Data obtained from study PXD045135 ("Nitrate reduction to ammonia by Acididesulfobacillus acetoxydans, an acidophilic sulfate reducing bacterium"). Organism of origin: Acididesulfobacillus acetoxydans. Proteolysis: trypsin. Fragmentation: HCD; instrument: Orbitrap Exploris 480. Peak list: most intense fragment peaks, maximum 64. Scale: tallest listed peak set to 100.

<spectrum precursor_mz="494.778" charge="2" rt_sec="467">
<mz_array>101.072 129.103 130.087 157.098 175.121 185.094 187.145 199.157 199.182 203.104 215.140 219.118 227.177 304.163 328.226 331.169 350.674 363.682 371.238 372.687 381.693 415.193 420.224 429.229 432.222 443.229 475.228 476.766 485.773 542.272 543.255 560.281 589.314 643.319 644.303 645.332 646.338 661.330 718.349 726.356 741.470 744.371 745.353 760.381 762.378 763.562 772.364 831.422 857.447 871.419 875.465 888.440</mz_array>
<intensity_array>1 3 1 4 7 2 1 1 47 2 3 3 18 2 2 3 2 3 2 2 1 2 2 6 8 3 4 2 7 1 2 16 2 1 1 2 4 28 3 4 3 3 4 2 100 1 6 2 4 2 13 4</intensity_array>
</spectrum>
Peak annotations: 762.378 y6; 199.182 a2; 661.330 y5; 227.177 b2; 560.281 y4; 875.465 y7; 432.222 y3; 175.121 y1; 485.773 precursor-18^2+; 429.229 y7-18^2+; 745.353 y6-17; 857.447 y7-18; 744.371 y6-18; 215.140 internal-LT; 331.169 y5^2+; 543.255 y4-17; 372.687 y6-18^2+; 304.163 y2; 328.226 b3; 203.104 internal-TT; 185.094 internal-TT-18; 415.193 y3-17; 542.272 y4-18; 644.303 y5-17; 643.319 y5-18; 187.145 internal-LT-28; 381.693 y6^2+; 101.072 Q immonium
First choice: LLTTQQER
Probability: 99%
Alternative assignments: n/a
Molecular formula: C41H73N13O15 | Matched intensity: 82% | Bonds covered: 7 of 7 | Protein match: Riboflavin biosynthesis protein (DEACI_0963, A0A8S0WQC4) | Location: 67-74 | Precursor neutral mass: 987.541 Da